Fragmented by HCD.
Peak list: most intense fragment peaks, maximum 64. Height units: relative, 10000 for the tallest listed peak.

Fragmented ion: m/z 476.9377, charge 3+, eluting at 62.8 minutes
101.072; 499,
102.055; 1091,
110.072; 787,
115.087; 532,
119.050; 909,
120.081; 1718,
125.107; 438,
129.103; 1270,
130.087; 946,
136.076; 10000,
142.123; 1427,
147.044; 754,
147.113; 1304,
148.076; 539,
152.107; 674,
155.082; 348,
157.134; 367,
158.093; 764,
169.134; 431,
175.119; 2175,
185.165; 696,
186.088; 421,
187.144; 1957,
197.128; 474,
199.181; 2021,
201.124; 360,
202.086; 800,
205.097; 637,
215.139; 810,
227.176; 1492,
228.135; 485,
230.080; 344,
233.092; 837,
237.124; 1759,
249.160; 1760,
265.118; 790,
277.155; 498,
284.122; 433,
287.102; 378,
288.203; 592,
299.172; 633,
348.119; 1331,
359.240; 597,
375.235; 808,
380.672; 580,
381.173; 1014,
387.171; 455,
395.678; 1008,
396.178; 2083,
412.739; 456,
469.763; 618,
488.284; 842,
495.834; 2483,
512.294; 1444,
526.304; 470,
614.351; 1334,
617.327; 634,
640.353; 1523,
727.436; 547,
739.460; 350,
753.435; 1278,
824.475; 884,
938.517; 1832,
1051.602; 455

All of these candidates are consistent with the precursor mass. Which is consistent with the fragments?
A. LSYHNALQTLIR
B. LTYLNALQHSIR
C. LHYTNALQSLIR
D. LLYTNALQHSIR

B, which is LTYLNALQHSIR. Counting the matched b and y ions gives 3 for A, 13 for B, 2 for C and 11 for D.

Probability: 99%
Marked peaks: 136.08 [Y immonium], 175.12 [y_1], 187.14 [a_2], 938.52 [y_8], 249.16 [int YL-CO], 237.12 [int TY-CO], 640.35 [y_5], 512.29 [y_4], 753.44 [y_6], 824.48 [y_7], 215.14 [b_2], 375.24 [y_3], 265.12 [int TY], 110.07 [H immonium], 158.09 [y_1-NH3], 299.17 [int LNA], 469.76 [y_8²⁺], 288.20 [y_2], 101.07 [Q immonium], 277.16 [int YL], 228.14 [int LN], 197.13 [b_2-H2O], 526.30 [y_9²⁺], 412.74 [y_7²⁺], 1051.60 [y_9], 186.09 [int NA], 201.12 [int SI]